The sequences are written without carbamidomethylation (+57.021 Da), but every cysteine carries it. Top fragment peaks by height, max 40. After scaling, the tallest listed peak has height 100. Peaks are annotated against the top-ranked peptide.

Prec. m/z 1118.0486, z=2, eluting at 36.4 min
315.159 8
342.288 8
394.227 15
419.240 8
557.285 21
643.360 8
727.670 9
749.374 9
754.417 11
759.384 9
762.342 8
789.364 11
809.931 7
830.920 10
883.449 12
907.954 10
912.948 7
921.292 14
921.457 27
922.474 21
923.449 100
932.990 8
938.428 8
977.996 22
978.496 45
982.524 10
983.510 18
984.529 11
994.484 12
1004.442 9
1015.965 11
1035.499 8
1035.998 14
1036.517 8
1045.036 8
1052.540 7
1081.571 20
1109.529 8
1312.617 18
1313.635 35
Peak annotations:
ion	m/z
y8	923.45
y9 +A	994.48
b8	754.42
b9 +E	883.45
b10 +V	982.52
b11 +V	1081.57
b13 +CA	1312.62
b18 2+	921.46
b19 2+ +I	978.00
b20 2+ +D	1035.50
b17-H2O 2+	830.92
b18-NH3 2+	912.95
p-NH3 2+	1109.53
b19 2+ isotope	978.50
b20 2+ isotope	1036.00
b20 2+ 2nd isotope	1036.52
Match: AAKVPADTEVVCAPPTAYIDF [0.90]
Modified residues: only the fixed ones
Molecular formula: C101H155N23O32S
Calculated mass: 2234.0929 Da
Intensity explained: 54%
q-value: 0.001
Protein match: Triosephosphate isomerase (TPI1, P60174)
Peptide ends: one end was not made by the enzyme
Order not shown by the fragments: A1-T8, P14-Y18

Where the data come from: The sample was sourced from Homo sapiens. Sample conditions: material: neural retina; clinical group: healthy (no visual impairment). Digestion: chymotrypsin. The mass spectrometer used for acquisition was timsTOF Pro 2.